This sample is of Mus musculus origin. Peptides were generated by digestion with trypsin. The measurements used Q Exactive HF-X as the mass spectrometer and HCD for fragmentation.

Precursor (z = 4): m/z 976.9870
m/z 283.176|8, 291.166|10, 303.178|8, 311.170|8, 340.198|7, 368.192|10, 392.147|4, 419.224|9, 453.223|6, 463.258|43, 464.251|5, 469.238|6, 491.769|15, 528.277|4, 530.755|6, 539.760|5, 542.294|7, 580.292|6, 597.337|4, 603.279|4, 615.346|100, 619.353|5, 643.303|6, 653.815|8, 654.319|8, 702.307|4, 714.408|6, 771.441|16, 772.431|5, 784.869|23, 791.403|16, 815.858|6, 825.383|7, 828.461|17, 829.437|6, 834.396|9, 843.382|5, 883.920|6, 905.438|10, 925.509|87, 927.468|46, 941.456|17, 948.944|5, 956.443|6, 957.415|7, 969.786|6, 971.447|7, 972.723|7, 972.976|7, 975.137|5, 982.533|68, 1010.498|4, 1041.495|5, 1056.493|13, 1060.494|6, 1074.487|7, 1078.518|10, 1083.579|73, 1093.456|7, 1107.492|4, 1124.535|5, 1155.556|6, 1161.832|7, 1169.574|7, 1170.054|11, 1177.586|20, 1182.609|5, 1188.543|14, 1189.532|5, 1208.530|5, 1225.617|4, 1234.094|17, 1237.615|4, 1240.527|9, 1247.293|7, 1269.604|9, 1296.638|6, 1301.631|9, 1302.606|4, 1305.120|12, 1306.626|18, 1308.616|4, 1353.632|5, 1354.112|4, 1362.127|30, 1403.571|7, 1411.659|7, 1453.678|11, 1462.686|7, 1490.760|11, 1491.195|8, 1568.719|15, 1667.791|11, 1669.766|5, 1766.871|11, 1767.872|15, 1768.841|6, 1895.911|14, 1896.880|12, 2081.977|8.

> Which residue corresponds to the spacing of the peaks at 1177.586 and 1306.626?
The spacing of 129.040 matches glutamate (E), whose residue mass is 129.043.

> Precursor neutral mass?
3903.919 Da, from (m/z − 1.00728) × 4.

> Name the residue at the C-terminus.
Lysine, written K.

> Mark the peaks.
291.166 y_3
419.224 y_4
615.346 y_6
714.408 y_7
771.441 y_8
828.461 y_9
925.509 y_10
463.258 y_10(2+)
982.533 y_11
491.769 y_11(2+)
1083.579 y_12
542.294 y_12(2+)
619.353 b_5
791.403 b_7
1078.518 b_10
539.760 b_10(2+)
1177.586 b_11
1306.626 b_12
653.815 b_12(2+)
1453.678 b_13
1568.719 b_14
784.869 b_14(2+)
1667.791 b_15
834.396 b_15(2+)
1766.871 b_16
883.920 b_16(2+)
1895.911 b_17
2081.977 b_19
1041.495 b_19(2+)
1169.574 b_22(2+)
1234.094 b_23(2+)
1269.604 b_24(2+)
1305.120 b_25(2+)
1362.127 b_26(2+)
1411.659 b_27(2+)
941.456 b_27(3+)
975.137 b_28(3+)
597.337 y_6-18
1060.494 b_10-18
530.755 b_10-18(2+)
580.292 b_11-18(2+)
825.383 b_15-18(2+)
1353.632 b_26-17(2+)
972.723 precursor-17(4+)
311.170 internal-PGGV
392.147 internal-EFD
469.238 internal-PVQGS
654.319 b_12(2+) M+1
972.976 precursor-17(4+) M+1
1767.872 b_16 M+1

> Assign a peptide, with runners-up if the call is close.
YLRSVGDGETVEFDVVEGEKGAEAANVTGPGGVPVQGSK
Reliability: near certain

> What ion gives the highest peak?
The m/z 615.346 peak is y_6, meaning the last 6 residues (PVQGSK), charge 1+.

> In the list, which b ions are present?
b5, b7, b10, b11, b12, b13, b14, b15, b16, b17, b19, b22, b23, b24, b25, b26, b27 and b28.

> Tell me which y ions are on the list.
y3, y4, y6, y7, y8, y9, y10, y11 and y12.

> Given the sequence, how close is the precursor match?
A theoretical m/z of 976.9854 puts the error at +1.6 ppm.